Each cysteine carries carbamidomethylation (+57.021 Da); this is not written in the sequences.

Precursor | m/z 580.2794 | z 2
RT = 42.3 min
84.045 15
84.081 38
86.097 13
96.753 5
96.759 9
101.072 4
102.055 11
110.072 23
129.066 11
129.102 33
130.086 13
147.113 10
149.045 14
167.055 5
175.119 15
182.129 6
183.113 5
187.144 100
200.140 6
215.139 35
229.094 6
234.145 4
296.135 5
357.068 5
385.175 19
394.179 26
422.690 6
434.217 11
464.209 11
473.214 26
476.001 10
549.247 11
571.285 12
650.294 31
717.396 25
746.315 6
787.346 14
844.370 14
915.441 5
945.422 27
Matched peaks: y1 = 175.119, y3 = 434.217, y4 = 549.247, y5 = 650.294, y6 = 787.346, y6^2 = 394.179, y7 = 844.370, y7^2 = 422.690, y8 = 945.422, y8^2 = 473.214, b2 = 215.139, y6-18^2 = 385.175, y8-18^2 = 464.209, a2 = 187.144, internal TGH = 296.135, L/I immonium = 86.097, H immonium = 110.072
Proposed peptides:
1. TLTGHTDCVR (99%)
Mods: only the fixed ones
Molecular formula: C46H78N16O17S
Matched intensity: 60%
Bonds covered: 7 of 9
Measured neutral mass: 1158.544 Da

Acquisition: Sample organism: Trichoplax sp. H2. Experimental condition: material: whole animals. Enzyme: trypsin. The instrument in this experiment was Q Exactive; ions were fragmented by HCD.